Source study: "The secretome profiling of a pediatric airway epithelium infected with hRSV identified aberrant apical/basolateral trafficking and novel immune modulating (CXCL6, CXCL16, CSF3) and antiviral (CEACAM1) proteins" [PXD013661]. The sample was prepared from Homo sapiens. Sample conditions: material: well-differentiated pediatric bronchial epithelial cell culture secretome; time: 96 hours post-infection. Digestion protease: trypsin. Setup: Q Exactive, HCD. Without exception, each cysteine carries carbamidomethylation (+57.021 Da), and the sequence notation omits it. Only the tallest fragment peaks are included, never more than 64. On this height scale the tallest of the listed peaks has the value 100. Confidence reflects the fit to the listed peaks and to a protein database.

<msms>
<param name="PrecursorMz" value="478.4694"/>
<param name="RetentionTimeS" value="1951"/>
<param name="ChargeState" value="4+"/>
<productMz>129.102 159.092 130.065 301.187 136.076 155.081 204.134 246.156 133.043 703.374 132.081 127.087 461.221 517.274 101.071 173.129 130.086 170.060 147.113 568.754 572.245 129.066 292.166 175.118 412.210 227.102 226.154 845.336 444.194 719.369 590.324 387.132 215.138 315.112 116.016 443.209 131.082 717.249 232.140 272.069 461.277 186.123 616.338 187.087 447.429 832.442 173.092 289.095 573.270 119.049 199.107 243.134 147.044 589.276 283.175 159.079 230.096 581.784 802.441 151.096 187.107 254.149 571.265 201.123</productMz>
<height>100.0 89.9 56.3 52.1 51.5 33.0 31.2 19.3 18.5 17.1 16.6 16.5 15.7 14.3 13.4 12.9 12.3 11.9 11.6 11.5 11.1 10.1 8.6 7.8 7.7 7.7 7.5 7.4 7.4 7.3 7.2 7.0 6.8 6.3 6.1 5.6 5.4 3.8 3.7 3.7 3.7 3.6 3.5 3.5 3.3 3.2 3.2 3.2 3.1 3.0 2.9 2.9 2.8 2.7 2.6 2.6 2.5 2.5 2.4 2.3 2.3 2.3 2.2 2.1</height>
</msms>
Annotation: y(1) = 147.113, y(2) = 204.134, y(3) = 301.187, y(3) 2+ = 151.096, y(4) = 461.221, y(5) = 589.276, b(2) = 292.166, b(9) 2+ = 568.754, y(1)-H2O = 129.102, y(1)-NH3 = 130.086, y(2)-H2O = 186.123, y(2)-NH3 = 187.107, y(3)-H2O = 283.175, y(4)-H2O = 443.209, y(4)-NH3 = 444.194, y(5)-NH3 = 572.245, internal-CPG = 315.112, internal-PEC = 387.132, internal-PECQSD = 717.249, immonium Q = 101.071, immonium C(cam) = 133.043, immonium Y = 136.076, immonium W = 159.092
First choice: YKKPECQSDWQCPGK
How sure: confident
Matched intensity: 58%
Bond coverage: 7 of 14
Neutral mass: 1909.848 Da